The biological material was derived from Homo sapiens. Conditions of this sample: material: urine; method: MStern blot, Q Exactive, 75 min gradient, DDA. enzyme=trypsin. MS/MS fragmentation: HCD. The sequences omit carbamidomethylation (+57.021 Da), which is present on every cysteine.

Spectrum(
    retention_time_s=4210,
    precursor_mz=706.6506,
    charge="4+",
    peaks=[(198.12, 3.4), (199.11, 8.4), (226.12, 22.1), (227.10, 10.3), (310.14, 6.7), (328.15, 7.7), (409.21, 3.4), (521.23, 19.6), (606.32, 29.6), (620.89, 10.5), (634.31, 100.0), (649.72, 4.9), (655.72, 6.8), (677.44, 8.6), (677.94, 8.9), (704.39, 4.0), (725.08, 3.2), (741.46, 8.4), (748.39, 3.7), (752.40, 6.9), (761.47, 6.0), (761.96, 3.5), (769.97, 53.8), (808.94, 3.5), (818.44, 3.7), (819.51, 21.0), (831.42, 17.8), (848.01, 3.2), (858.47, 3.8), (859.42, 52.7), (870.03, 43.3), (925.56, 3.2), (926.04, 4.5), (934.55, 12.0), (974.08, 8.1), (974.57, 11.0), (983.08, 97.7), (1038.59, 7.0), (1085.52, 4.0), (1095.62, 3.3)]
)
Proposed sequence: RFCGLPQPETVGQLGTVLRNLKLAR
Confidence in the match: 0.90
Mass error: +1.1 ppm | Share of listed intensity explained: 92% | Backbone bonds with an ion: 10 of 24 | From protein: Myeloperoxidase (MPO, P05164) | Position in protein: 604-628 | Taxon: Homo sapiens | Neutral mass: 2822.573 Da
Interpreted peaks:
634.31 b5
983.08 y18^2+
769.97 y14^2+
859.42 b7
870.03 y16^2+
606.32 a5
226.12 internal-PQ
819.51 y15^2+
521.23 b4
831.42 a7
934.55 y17^2+
974.57 y18-17^2+
620.89 y11^2+
227.10 internal-PE
677.94 y12^2+ iso1
677.44 y12^2+
199.11 internal-PE-28
741.46 y13^2+
974.08 y18-18^2+
328.15 internal-PET
1038.59 y19-17^2+
655.72 y18^3+
310.14 internal-PET-18
926.04 y17-17^2+
1085.52 b9
198.12 internal-PQ-28
925.56 y17-18^2+